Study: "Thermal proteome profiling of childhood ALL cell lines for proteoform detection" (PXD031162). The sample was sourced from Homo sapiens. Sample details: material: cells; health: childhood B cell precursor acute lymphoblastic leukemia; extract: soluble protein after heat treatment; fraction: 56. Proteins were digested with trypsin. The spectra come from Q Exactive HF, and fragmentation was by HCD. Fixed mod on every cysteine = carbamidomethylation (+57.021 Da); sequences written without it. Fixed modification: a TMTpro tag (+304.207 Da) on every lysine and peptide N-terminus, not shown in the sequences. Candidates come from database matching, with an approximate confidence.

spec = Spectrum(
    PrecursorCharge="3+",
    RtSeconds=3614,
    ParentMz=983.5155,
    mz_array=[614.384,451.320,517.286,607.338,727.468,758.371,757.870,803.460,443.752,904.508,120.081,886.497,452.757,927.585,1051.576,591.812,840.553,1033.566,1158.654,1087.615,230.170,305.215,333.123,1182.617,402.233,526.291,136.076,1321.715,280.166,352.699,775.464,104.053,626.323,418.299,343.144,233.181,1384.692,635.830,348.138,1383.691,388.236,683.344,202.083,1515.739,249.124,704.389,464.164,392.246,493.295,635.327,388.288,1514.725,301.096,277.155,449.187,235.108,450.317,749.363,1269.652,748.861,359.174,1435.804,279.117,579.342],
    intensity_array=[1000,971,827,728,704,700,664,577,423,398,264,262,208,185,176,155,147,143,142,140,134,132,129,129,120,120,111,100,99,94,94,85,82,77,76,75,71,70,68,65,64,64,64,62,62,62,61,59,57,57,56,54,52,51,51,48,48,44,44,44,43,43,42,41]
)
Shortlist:
- STNPVTFMSNMLYACSILYK | secure
Modifications: only the fixed ones; Formula: C120[13C]14H212N26[15N]4O37S3; Monoisotopic mass: 2947.5143 Da; Backbone bonds with an ion: 19 of 19; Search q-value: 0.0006; Source protein: GPN-loop GTPase 1 (GPN1, Q9HCN4); Species: Homo sapiens
Fragment assignments: 104.05: imm M, 120.08: imm F, 136.08: imm Y, 202.08: internal SN, 235.11: internal YA, 249.12: internal TF, 277.16: internal LY, 279.12: internal FM, 305.22: intact tag, 333.12: internal MSN, 359.17: internal NML, 392.25: b1+, 451.32: y1+, 464.16: internal MSNM, 493.30: b2+, 579.34: a3+, 607.34: b3+, 614.38: y2+, 704.39: b4+, 727.47: y3+, 775.46: a5+, 803.46: b5+, 840.55: y4+, 886.50: b6-H2O+, 904.51: b6+, 927.59: y5+, 1033.57: b7-H2O+, 1051.58: b7+, 1087.62: y6+, 1158.65: y7+, 1182.62: b8+, 1269.65: b9+, 1321.72: y8+, 1383.69: b10+, 1384.69: b10+ iso1, 1514.73: b11+, 1515.74: b11+ iso1